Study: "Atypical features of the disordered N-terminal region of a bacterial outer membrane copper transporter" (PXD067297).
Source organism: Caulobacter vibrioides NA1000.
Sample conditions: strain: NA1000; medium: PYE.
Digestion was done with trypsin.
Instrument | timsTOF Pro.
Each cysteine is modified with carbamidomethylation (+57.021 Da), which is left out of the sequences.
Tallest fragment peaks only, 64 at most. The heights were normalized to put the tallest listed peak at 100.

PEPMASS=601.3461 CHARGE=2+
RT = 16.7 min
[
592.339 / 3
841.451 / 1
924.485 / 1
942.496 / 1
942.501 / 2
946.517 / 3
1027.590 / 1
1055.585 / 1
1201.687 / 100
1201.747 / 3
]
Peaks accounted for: 946.517 -> y10 | 841.451 -> b9 | 942.501 -> b10 +T | 1055.585 -> b11 +L | 924.485 -> b10-H2O | 1027.590 -> a11 | 592.339 -> prec-H2O++ | 1201.687 -> prec
Candidate sequences:
1) VRPVSSGTGTLK | 0.90
PTMs: none; Elemental formula: C51H92N16O17; Theoretical neutral mass: 1200.6826 Da; Mass error: -4.1 ppm; Backbone bonds with an ion: 4 of 11; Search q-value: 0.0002; From protein: Tryptophan synthase beta chain (trpB, P12290); Residues: 168-179; Stretches of unproven order: V1-R2, P3-G9